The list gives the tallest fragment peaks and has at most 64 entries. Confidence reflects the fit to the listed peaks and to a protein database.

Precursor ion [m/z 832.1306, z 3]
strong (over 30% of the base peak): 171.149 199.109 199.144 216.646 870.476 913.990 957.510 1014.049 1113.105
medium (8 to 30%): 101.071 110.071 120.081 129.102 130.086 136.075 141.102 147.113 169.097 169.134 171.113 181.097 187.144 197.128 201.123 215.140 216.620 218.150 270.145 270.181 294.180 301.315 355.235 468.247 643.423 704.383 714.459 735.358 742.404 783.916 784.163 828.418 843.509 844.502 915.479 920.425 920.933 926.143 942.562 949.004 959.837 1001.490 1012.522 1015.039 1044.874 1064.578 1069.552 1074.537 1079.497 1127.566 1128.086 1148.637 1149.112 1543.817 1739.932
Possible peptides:
#1 VVAPTISSPVCQEQLVEAGRLVAK, 0.99
Calculated monoisotopic mass: 2493.3625 Da; Error: +3.0 ppm; Share of listed intensity explained: 69%; Backbone bonds with an ion: 14 of 23; Source protein: Talin-1 (Tln1, P26039); Position in protein: 722-745; Neutral mass: 2493.370 Da; Order not shown by the fragments: P9-V10, C11-L15, G19-V22
Marked peaks:
- 101.071: imm. Q
- 129.102: y1-H2O+
- 130.086: y1-NH3+
- 141.102: int. AP-CO
- 147.113: y1+
- 169.097: int. AP
- 169.134: int. PV-CO
- 171.113: int. VA
- 171.149: a2+
- 181.097: int. PT-H2O
- 187.144: int. TI-CO
- 197.128: int. PV
- 199.109: int. PT
- 199.144: b2+
- 201.123: y2-NH3+
- 215.140: int. TI
- 218.150: y2+
- 270.145: int. APT
- 270.181: b3+
- 643.423: y6+
- 714.459: y7+
- 742.404: y21+++
- 843.509: y8+
- 870.476: y16++
- 913.990: y17++
- 942.562: y9+
- 949.004: y18-NH3++
- 957.510: y18++
- 1014.049: y19++
- 1064.578: y20++
- 1113.105: y21++
- 1148.637: y22++
- 1543.817: y14+
- 1739.932: y16+

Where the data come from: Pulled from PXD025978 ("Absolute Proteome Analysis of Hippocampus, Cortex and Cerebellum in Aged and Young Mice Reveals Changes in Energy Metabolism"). Sampled organism(s): Mus musculus. Sample conditions: strain: C57BL/10J; extract: SDS lysate, MED FASP LysC and trypsin digest. The proteins had been digested by trypsin. For these measurements the instrument was Q Exactive HF and fragmentation was done by HCD.